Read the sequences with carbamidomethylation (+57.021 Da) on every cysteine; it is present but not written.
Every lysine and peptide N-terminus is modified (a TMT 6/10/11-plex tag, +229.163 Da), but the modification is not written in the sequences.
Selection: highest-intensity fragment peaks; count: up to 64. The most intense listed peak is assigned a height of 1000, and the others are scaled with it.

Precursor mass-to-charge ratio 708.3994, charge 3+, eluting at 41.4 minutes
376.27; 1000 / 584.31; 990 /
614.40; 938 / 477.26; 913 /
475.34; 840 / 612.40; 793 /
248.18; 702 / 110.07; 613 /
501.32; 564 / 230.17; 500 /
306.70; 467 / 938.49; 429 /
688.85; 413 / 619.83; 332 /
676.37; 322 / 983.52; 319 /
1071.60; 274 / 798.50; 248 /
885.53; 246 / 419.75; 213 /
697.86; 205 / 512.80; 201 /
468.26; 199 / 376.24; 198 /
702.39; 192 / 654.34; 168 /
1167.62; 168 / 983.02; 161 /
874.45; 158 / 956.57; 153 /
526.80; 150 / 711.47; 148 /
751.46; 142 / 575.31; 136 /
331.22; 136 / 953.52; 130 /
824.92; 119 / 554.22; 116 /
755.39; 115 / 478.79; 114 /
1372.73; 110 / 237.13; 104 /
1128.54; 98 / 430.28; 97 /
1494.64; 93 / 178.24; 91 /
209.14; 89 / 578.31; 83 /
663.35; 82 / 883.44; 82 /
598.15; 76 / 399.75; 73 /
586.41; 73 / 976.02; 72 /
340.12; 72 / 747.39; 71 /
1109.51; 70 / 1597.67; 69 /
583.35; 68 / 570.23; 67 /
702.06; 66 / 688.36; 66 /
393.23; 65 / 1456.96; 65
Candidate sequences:
* TVAIHSDVDASSVHVK, probability 0.99
Chemical formula: C87[13C]8H157N23[15N]2O29
Precursor mass error: -1.1 ppm
Intensity explained: 75%
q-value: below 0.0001
Protein: Propionyl-CoA carboxylase alpha chain, mitochondrial (PCCA, A0ABI7WMW2)
Protein positions: 118-133
Species: Felis catus
Fragment matches: 110.07 imm. H, 209.14 int VH-CO, 230.17 intact tag, 237.13 int VH, 306.70 y3 2+, 331.22 b1, 340.12 int HSD, 376.24 b5 2+, 376.27 y1, 399.75 y5 2+, 419.75 b6 2+, 430.28 b2, 468.26 b7-H2O 2+, 475.34 y2, 477.26 b7 2+, 478.79 y7 2+, 501.32 b3, 526.80 b8 2+, 575.31 b9-H2O 2+, 584.31 b9 2+, 586.41 a4, 612.40 y3, 614.40 b4, 619.83 b10 2+, 654.34 b11-H2O 2+, 663.35 b11 2+, 697.86 b12-H2O 2+, 702.39 precursor-H2O 3+, 711.47 y4, 747.39 b13-H2O 2+, 751.46 b5, 755.39 y12 2+, 798.50 y5, 824.92 b14 2+, 885.53 y6, 953.52 b7, 956.57 y7, 1071.60 y8, 1167.62 b9, 1372.73 y11

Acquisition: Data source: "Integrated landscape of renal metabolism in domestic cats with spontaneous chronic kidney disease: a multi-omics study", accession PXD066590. The specimen is from Felis catus. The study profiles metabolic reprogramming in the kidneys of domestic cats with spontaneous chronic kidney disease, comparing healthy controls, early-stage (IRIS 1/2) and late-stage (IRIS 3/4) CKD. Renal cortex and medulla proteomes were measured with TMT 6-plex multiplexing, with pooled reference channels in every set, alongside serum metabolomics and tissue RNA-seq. Recorded for this sample: material: kidney cortex. Protease used: trypsin. Acquisition was done on Orbitrap Fusion Lumos.